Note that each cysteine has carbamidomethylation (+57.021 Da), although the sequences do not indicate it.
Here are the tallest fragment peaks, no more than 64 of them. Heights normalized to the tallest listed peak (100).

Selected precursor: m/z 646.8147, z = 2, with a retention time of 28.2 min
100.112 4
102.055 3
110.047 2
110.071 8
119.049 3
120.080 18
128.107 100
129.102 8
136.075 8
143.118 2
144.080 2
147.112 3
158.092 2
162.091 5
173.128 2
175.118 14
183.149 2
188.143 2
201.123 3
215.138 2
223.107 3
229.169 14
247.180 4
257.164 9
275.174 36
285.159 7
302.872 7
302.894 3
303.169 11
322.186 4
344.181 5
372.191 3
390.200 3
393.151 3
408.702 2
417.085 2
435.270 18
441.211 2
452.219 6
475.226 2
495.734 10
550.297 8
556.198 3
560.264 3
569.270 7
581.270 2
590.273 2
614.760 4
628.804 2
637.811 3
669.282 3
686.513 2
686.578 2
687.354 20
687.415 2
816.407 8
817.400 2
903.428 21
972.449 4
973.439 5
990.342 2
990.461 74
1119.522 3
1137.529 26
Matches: {"(ac)-IFSSEHDIFR": "moderate"}
Peak identities: 102.055 -> E immonium, 110.071 -> H immonium, 120.080 -> F immonium, 128.107 -> a1, 158.092 -> y1-NH3, 175.118 -> y1, 275.174 -> a2, 285.159 -> b2-H2O, 303.169 -> b2, 322.186 -> y2, 344.181 -> y5++, 372.191 -> b3-H2O, 390.200 -> b3, 408.702 -> y6++, 435.270 -> y3, 452.219 -> y7++, 495.734 -> y8++, 550.297 -> y4, 560.264 -> y9-H2O++, 569.270 -> y9++, 637.811 -> precursor-H2O++, 687.354 -> y5, 903.428 -> y7, 972.449 -> y8-H2O, 973.439 -> y8-NH3, 990.461 -> y8, 1119.522 -> y9-H2O, 1137.529 -> y9

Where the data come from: The analysed material came from Mus musculus. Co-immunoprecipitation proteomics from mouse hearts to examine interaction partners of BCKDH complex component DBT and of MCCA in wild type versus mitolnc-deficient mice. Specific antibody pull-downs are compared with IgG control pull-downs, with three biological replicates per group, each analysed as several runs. Conditions of this sample: genotype: wild type; treatment: anti-MCCA antibody pull-down. Protease for the digest: trypsin. The instrument in this experiment was Q Exactive; ions were fragmented by HCD.